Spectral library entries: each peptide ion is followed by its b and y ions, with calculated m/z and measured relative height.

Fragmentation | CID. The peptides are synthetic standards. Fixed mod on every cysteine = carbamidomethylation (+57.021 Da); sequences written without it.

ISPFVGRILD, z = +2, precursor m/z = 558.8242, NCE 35
201.123|1 [b2] 247.129|1 [y2] 435.763|4 [b8(2+)] 458.766|100 [y8(2+)] 492.305|16 [b9(2+)] 502.282|4 [y9(2+)] 516.314|1 [y4] 544.313|4 [b5]
573.336|8 [y5] 672.404|5 [y6] 757.436|1 [b7] 819.472|1 [y7] 870.520|4 [b8] 916.525|5 [y8]

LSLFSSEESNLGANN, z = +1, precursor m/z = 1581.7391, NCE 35
602.289|3 [y6] 689.321|6 [y7] 764.383|2 [b7] 818.364|5 [y8] 893.425|6 [b8] 947.406|3 [y9] 980.457|4 [b9] 1034.438|8 [y10]
1094.500|21 [b10] 1121.471|8 [y11] 1207.584|100 [b11] 1264.606|13 [b12] 1268.539|7 [y12] 1335.643|39 [b13] 1381.623|10 [y13] 1449.686|47 [b14]

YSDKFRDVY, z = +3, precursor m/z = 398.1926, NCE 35
182.081|14 [y1] 251.103|5 [b2] 281.150|3 [y2] 414.224|4 [y6(2+)] 456.714|14 [b7(2+)] 471.738|23 [y7(2+)] 506.248|27 [b8(2+)] 515.254|100 [y8(2+)]
699.346|1 [y5]

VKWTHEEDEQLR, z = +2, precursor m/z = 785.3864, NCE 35
228.171|2 [b2] 288.203|3 [y2] 414.250|12 [b3] 416.262|7 [y3] 515.298|6 [b4] 528.241|40 [y8(2+)] 545.304|43 [y4] 577.759|1 [b9(2+)]
578.765|4 [y9(2+)] 641.789|4 [b10(2+)] 652.357|15 [b5] 660.331|12 [y5] 671.805|100 [y10(2+)] 698.331|1 [b11(2+)] 735.852|36 [y11(2+)] 789.374|4 [y6]
910.442|6 [b7] 918.416|43 [y7] 1025.469|29 [b8] 1055.475|50 [y8] 1154.511|6 [b9] 1156.523|41 [y9] 1282.570|2 [b10] 1342.602|24 [y10]
1395.654|6 [b11]

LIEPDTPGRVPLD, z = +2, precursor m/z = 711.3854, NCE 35
227.175|10 [b2] 247.129|2 [y2] 328.690|2 [y6(2+)] 344.182|21 [y3] 356.218|16 [b3] 377.216|2 [y7(2+)] 443.250|8 [y4] 453.271|5 [b4]
485.254|4 [y9(2+)] 490.264|9 [b9(2+)] 533.780|50 [y10(2+)] 539.798|6 [b10(2+)] 568.298|6 [b5] 588.325|14 [b11(2+)] 598.301|48 [y11(2+)] 599.351|14 [y5]
644.867|100 [b12(2+)] 654.843|50 [y12(2+)] 656.373|28 [y6] 669.345|21 [b6] 753.425|31 [y7] 766.398|2 [b7] 823.420|2 [b8] 854.473|9 [y8]
979.521|7 [b9] 1066.553|63 [y10] 1078.589|29 [b10] 1175.642|3 [b11] 1195.595|7 [y11]

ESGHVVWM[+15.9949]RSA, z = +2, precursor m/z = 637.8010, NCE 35
255.619|3 [b5(2+)] 274.103|3 [b3] 333.188|18 [y3] 383.189|8 [y6(2+)] 411.162|15 [b4] 480.223|18 [y4] 501.253|31 [y8(2+)] 510.231|45 [b5]
529.764|32 [y9(2+)] 549.761|28 [b9(2+)] 573.280|57 [y10(2+)] 593.277|48 [b10(2+)] 609.299|71 [b6] 666.303|98 [y5] 765.371|100 [y6] 795.378|8 [b7]
864.440|57 [y7] 942.414|8 [b8] 1098.515|2 [b9] 1145.552|5 [y10]

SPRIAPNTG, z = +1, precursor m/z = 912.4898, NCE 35
341.193|18 [b3] 388.183|28 [y4] 454.277|11 [b4] 459.220|9 [y5] 525.314|17 [b5] 572.304|1 [y6] 622.367|2 [b6] 728.405|100 [y7]
736.410|19 [b7] 825.458|16 [y8] 837.458|20 [b8]

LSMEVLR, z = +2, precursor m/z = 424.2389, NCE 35
175.119|6 [y1] 201.123|33 [b2] 288.203|11 [y2] 324.181|32 [y5(2+)] 332.164|2 [b3] 367.697|4 [y6(2+)] 387.271|18 [y3] 461.206|7 [b4]
516.314|35 [y4] 560.275|5 [b5] 647.354|100 [y5] 673.359|4 [b6] 734.387|29 [y6]

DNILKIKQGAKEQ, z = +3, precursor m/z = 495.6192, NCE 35
147.076|1 [y1] 230.077|39 [b2] 276.119|2 [y2] 330.669|6 [y6(2+)] 343.161|14 [b3] 349.216|1 [b6(2+)] 394.717|15 [y7(2+)] 404.214|7 [y3]
413.263|3 [b7(2+)] 451.259|40 [y8(2+)] 456.245|7 [b4] 475.251|14 [y4] 477.293|33 [b8(2+)] 505.803|1 [b9(2+)] 515.306|47 [y9(2+)] 532.273|36 [y5]
541.322|2 [b10(2+)] 571.848|100 [y10(2+)] 584.340|3 [b5] 605.369|5 [b11(2+)] 628.390|58 [y11(2+)] 660.331|14 [y6] 669.891|11 [b12(2+)] 685.412|3 [y12(2+)]
697.424|10 [b6] 788.426|3 [y7] 825.519|12 [b7] 901.510|4 [y8]

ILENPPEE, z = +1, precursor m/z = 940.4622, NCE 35
356.218|1 [b3] 374.156|8 [y3] 470.261|2 [b4] 471.209|100 [y4] 567.314|5 [b5] 585.251|19 [y5] 714.294|5 [y6] 793.409|9 [b7]
827.378|1 [y7]